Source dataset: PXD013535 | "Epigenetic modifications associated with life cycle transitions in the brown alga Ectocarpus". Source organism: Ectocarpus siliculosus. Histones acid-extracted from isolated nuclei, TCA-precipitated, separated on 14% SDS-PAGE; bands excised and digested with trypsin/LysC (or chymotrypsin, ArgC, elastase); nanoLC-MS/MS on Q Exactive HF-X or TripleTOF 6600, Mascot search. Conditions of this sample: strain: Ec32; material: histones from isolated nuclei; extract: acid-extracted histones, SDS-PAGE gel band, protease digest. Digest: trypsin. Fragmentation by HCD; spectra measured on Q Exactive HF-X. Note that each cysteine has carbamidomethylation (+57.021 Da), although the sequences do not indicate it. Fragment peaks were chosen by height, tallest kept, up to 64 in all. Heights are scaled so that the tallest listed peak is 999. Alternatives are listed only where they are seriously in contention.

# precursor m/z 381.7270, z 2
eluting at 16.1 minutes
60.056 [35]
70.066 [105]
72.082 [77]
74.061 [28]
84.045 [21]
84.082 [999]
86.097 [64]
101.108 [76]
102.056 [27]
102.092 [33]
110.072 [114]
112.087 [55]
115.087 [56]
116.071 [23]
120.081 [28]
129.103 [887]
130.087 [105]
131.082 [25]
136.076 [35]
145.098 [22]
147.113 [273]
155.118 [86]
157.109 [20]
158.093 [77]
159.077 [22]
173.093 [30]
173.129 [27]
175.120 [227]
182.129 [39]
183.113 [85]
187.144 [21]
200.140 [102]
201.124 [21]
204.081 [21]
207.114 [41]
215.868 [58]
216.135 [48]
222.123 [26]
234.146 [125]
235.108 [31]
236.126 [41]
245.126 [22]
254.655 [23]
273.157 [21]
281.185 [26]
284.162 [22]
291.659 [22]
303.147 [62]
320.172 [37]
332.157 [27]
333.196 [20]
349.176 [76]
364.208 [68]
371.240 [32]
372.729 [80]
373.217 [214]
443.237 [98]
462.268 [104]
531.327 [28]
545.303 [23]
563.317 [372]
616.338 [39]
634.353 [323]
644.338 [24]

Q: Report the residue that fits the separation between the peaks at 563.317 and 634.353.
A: A difference of 71.036 is observed; it matches alanine (A), residue mass 71.037.

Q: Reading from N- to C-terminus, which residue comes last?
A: Arginine, written R.

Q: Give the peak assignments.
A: K-NH3 immonium 84.08, y5 563.32, y6 634.35, y1 175.12, precursor-NH3(2+) 373.22, y4 462.27, b2 200.14, b2-NH3 183.11, y1-NH3 158.09, a1 101.11, L/I immonium 86.10, R-NH3 immonium 112.09, y6-H2O 616.34, b2-H2O 182.13, T immonium 74.06, y3-NH3 332.16, y5-H2O 545.30, y2-NH3 245.13, b3-NH3 284.16, y5-H2O(2+) 273.16, y1-H2O 157.11

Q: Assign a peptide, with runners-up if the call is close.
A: KATLSSR (prob. 0.95)